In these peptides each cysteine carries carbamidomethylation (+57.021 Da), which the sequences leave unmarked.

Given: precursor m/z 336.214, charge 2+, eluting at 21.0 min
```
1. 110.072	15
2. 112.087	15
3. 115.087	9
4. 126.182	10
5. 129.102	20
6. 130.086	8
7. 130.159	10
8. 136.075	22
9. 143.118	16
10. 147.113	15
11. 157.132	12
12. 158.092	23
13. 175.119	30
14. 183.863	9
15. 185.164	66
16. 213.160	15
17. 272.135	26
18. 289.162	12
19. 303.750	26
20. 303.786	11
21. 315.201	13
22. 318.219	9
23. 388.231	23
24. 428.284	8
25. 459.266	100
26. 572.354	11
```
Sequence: VILGGGR
P(correct): 45%
Other contenders: VLIGGGR - 45%
Mass alone cannot separate the I and L versions.
Observed mass: 670.413 Da
Interpreted peaks, taking the likeliest candidate:
imm(R-NH3) 112.087
y1-NH3 158.092
y1 175.119
a2 185.164
b2 213.160
y3-NH3 272.135
y3 289.162
y5 459.266
y6 572.354

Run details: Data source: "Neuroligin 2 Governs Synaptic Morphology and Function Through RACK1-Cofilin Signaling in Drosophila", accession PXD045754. The sample derives from Drosophila melanogaster. Pull-down of protein complexes from Drosophila adult head lysates with GFP-Trap agarose or GST antibody plus Protein A/G agarose; trypsin digestion; LC-MS/MS on Q Exactive; searched against UniProt Drosophila proteins. Sample conditions: extract: affinity pull-down. Digestion of the proteins employed trypsin. Instrument = Q Exactive; fragmentation = HCD.